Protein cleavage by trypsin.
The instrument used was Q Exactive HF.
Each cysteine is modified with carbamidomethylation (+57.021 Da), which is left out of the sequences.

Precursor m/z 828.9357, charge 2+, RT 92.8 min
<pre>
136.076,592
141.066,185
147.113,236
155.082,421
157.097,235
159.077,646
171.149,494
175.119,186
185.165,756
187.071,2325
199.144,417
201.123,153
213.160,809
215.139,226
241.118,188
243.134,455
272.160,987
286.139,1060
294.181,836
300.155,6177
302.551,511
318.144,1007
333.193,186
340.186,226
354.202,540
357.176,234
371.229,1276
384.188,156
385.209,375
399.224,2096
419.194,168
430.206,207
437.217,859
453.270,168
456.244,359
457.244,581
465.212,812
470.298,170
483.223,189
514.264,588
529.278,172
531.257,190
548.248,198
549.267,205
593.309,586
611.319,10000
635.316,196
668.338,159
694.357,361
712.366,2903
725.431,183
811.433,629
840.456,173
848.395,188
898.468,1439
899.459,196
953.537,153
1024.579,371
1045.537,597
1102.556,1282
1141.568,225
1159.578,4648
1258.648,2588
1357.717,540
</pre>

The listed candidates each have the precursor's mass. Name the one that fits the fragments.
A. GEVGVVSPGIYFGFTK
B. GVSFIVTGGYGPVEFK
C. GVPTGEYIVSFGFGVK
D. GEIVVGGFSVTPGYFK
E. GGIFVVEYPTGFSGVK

D. How many b and y ions does each candidate match? 3 for A, 3 for B, 4 for C, 16 for D and 1 for E.

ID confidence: confident
Peaks accounted for: y1 (147.113), y2 (294.181), y3 (457.244), y4 (514.264), y5 (611.319), y6 (712.366), y7 (811.433), y8 (898.468), y9 (1045.537), y10 (1102.556), y11 (1159.578), y12 (1258.648), y13 (1357.717), b2 (187.071), b3 (300.155), b4 (399.224), y6-H2O (694.357), y11-H2O (1141.568), a2 (159.077), a3 (272.160), a4 (371.229), internal PG (155.082), internal VG (157.097), internal VV-CO (171.149), internal IV-CO (185.165), internal VV (199.144), internal VT (201.123), internal IV (213.160), internal EI-CO (215.139), internal EI (243.134), internal PGY (318.144), internal SVTP (385.209), internal TPGY (419.194), internal PGYF (465.212), immonium Y (136.076)